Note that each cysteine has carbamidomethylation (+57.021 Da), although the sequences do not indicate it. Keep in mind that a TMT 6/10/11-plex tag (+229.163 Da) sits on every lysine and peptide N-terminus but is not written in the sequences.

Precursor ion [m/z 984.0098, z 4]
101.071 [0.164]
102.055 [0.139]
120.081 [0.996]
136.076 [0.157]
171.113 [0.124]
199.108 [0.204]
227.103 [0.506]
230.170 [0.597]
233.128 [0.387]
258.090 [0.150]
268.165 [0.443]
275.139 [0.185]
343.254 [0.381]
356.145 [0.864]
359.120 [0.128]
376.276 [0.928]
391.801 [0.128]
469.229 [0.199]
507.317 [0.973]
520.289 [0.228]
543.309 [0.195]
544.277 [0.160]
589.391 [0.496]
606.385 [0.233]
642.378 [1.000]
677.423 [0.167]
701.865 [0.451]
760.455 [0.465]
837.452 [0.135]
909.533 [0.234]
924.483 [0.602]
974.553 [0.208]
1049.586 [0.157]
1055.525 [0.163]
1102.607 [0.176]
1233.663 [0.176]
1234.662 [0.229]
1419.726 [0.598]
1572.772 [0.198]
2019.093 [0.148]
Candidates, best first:
  IFVGNVDGADTTPEELAALFAPYGTVMSCAVMK | 90%
Calculated mass: 3931.9816 Da
Matched intensity: 68%
Cleavages seen: 14 of 32
From protein: RNA-binding protein 14 (RBM14, Q96PK6)
Protein's organism: Homo sapiens
Ions assigned: immonium E (102.055) | immonium F (120.081) | immonium Y (136.076) | AV internal (171.113) | TP internal (199.108) | PE internal (227.103) | intact tag (230.170) | b1 (343.254) | PEE internal (356.145) | DGAD internal (359.120) | y1 (376.276) | PEEL internal (469.229) | y2 (507.317) | b3 (589.391) | y3 (606.385) | y4 (677.423) | b5 (760.455) | y5 (837.452) | y6 (924.483) | b7 (974.553) | y7 (1055.525) | b9 (1102.607) | b12 (1419.726) | y12 (1572.772)

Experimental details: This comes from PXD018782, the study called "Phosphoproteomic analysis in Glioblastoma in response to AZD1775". Origin (species): Homo sapiens. Protein digestion was performed with trypsin. Tandem mass spectra were obtained by HCD.